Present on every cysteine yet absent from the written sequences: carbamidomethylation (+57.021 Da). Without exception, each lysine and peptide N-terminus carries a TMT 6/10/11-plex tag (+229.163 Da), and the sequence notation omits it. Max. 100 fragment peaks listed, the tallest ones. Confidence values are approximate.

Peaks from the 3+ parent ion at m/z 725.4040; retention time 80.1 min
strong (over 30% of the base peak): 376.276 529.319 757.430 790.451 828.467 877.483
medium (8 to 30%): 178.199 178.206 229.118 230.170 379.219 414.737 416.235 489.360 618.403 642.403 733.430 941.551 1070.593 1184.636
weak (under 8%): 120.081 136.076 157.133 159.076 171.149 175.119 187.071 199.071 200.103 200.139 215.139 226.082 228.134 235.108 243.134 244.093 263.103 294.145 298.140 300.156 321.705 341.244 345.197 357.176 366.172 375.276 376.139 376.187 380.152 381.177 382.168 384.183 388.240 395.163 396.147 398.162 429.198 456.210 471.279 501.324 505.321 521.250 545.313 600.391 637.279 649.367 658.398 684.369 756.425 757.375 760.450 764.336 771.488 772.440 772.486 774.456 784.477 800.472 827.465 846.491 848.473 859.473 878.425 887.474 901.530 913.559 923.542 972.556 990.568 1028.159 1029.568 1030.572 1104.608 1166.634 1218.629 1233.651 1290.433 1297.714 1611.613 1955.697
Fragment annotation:
y1	376.276
y2	489.360
y3	618.403
y4	733.430
y5	790.451
y6	877.483
y7	990.568
y8	1104.608
y9	1233.651
b1	345.197
b2	416.235
b3	529.319
b4	642.403
b5	757.430
b6	828.467
b7	941.551
b8	1070.593
b9	1184.636
b10	1297.714
y3-H2O	600.391
y5-H2O	772.440
y6-H2O	859.473
y7-H2O	972.556
b7-H2O	923.542
b9-H2O	1166.634
a2	388.240
a3	501.324
a6	800.472
a7	913.559
internal-DA-CO	159.076
internal-DA	187.071
internal-NL-CO	200.139
internal-LE-CO	215.139
internal-EN-H2O	226.082
internal-NL	228.134
internal-LD	229.118
internal-LE	243.134
internal-EN	244.093
internal-LDA	300.156
internal-LEN	357.176
internal-DALE	429.198
tag ion	230.170
Best candidate: DAILDALENLSGDELK
Confidence: 99%
Alternatives: -
Chemical formula: C89[13C]8H162N20[15N]2O33 | Calculated mass: 2173.1884 Da | Error: +0.8 ppm | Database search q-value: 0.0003 | Protein match: Apoptosis-associated speck-like protein containing a CARD (Pycard, Q9EPB4) | Position in protein: 6-21 | Taxon: Mus musculus | Precursor neutral mass: 2173.190 Da

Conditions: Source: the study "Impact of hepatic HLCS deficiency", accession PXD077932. This sample is of Mus musculus origin. Conditions of this sample: run type: fraction series; material: liver; genotype: Hlcs floxed; time: 24 h fasted; tmt mix: eGFP-injected control and iCre-injected Hlcs liver knockout; fraction: 3. Proteins were subjected to digestion with trypsin. Fragmentation: HCD; instrument: Orbitrap Fusion Lumos.